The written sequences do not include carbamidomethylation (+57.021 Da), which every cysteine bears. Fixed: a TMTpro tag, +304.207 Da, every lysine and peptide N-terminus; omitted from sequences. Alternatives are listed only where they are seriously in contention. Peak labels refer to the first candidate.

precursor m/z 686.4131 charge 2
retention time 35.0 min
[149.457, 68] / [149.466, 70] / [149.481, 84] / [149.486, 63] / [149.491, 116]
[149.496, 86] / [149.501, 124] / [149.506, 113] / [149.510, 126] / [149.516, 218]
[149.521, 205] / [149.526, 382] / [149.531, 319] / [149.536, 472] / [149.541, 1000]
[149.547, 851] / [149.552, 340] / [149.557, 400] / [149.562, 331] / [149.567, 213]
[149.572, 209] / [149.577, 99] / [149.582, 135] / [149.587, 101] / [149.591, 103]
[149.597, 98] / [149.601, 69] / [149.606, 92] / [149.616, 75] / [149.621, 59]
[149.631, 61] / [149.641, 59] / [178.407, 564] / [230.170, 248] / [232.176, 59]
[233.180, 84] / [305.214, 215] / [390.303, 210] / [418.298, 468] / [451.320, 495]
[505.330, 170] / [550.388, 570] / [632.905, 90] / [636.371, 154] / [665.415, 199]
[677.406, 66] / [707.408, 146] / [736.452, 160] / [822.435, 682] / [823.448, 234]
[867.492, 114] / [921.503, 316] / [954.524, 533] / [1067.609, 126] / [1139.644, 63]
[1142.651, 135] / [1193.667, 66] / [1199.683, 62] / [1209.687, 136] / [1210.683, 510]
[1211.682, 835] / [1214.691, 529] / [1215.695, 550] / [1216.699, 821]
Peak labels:
y1: 451.320
y2: 550.388
y3: 665.415
y4: 736.452
y5: 867.492
y6: 954.524
b1: 418.298
b2: 505.330
b3: 636.371
b4: 707.408
b5: 822.435
b6: 921.503
a1: 390.303
p-H2O 2+: 677.406
cleaved tag: 305.214
Leading candidate: ISMADVK [confident, 99%]
Theoretical neutral mass: 1370.8089 Da; Share of listed intensity explained: 28%; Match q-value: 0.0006; Species: Homo sapiens

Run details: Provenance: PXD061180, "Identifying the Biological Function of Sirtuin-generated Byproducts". Taxon: Homo sapiens. The digestion used trypsin. The spectra come from Orbitrap Fusion Lumos, and fragmentation was by HCD.